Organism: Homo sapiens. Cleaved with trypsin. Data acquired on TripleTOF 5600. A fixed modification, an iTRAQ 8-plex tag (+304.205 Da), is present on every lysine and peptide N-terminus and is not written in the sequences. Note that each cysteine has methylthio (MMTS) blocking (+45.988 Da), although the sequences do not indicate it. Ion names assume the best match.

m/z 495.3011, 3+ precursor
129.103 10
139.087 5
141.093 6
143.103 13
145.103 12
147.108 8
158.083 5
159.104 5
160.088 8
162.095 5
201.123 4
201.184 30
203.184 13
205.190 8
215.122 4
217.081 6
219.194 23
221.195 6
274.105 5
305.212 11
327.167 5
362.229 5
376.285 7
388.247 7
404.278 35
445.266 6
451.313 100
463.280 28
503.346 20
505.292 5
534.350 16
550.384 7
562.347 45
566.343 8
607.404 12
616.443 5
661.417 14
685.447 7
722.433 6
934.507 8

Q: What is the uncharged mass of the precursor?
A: The calculation (m/z − 1.00728) × 3 returns 1482.881 Da.

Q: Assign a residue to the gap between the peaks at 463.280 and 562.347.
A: The gap comes to 99.067. The residue that fits is valine (V), residue mass 99.068.

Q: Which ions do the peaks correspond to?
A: 451.313 y1, 550.384 y2, 607.404 y3, 722.433 y4, 463.280 b2, 562.347 b3, 661.417 b4, 934.507 b7, 445.266 b2-H2O, 534.350 a3, 201.123 internal-VT, 217.081 internal-TD, 305.212 intact tag

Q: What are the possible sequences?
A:
1. TGVVTDGVK	99%

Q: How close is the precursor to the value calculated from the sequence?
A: From the calculated m/z, 495.3028, an error of -3.5 ppm follows.

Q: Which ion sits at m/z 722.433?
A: m/z 722.433: y4, the last 4 residues (DGVK), charge 1+.

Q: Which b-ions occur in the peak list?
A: b2, b3, b4 and b7.